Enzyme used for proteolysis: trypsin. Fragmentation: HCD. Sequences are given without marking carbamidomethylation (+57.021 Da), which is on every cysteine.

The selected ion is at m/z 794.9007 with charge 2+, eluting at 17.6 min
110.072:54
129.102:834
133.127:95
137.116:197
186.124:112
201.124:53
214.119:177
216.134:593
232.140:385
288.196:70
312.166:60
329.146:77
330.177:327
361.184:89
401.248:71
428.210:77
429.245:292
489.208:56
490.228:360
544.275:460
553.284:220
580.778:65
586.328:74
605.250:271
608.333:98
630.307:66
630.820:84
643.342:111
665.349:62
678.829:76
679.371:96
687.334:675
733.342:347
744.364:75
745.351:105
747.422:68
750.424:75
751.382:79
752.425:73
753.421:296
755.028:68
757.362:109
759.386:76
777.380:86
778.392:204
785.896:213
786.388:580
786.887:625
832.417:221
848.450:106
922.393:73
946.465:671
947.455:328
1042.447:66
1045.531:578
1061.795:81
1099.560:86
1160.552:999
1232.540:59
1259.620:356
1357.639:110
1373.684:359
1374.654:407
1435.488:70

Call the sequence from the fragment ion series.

Precursor at m/z 794.9007 and 2+, hence neutral mass 1587.787 Da.

y ladder, starting at 19.018 for water plus a proton, read from the C-terminus:
y2 232.140: +213.122 = a gap that fits G + R, or N + V (order open)
y3 361.184: +129.044 = E
y4 490.228: +129.044 = E
y5 605.250: +115.022 = D
y6 733.342: +128.092 = K
y7 832.417: +99.075 = V
y8 946.465: +114.048 = N
y9 1045.531: +99.066 = V
y10 1160.552: +115.021 = D
y11 1259.620: +99.068 = V
Subtracting the last y ion from MH+: 329.17 = a gap (residues unknown)

b series, read from the N-terminus, starting from a proton (1.007):
b2 216.134: +215.127 = a gap that fits K + S (order open)
b3 330.177: +114.043 = N
b4 429.245: +99.068 = V
b5 544.275: +115.030 = D
b6 643.342: +99.067 = V
b(n) 1099.560: +456.218 = a gap (residues unknown)
b(n) 1357.639: +258.079 = maybe E + E
From the final b ion to the full peptide (MH+, water subtracted): 213.14 = a gap (residues unknown)

Result: (215.127 Da)NVDVNVKDEE(213.122 Da), incomplete where a mass is shown.

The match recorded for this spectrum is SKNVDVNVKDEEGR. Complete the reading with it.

215.127: SK, 215.127 by calculation
213.122: GR, 213.123 by calculation
Peptide mass: 1587.785 Da (calculated).

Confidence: 99%
Peaks accounted for: {"232.14": "y2 +GR", "361.18": "y3 +E", "490.23": "y4 +E", "605.25": "y5 +D", "733.34": "y6 +K", "832.42": "y7 +V", "946.47": "y8 +N", "1045.53": "y9 +V", "1160.55": "y10 +D", "580.78": "y10++", "1259.62": "y11 +V", "630.31": "y11++", "1373.68": "y12 +N", "687.33": "y12++", "751.38": "y13++ +K", "216.13": "b2 +SK", "330.18": "b3 +N", "429.25": "b4 +V", "544.28": "b5 +D", "643.34": "b6 +V", "1099.56": "b10", "1357.64": "b12 +EE", "678.83": "y12-NH3++", "312.17": "b3-H2O", "401.25": "a4", "785.90": "precursor-H2O++", "786.39": "precursor-NH3++", "186.12": "int. NV-CO", "214.12": "int. NV", "329.15": "int. NVD", "428.21": "int. NVDV", "786.89": "precursor-NH3++ M+1"}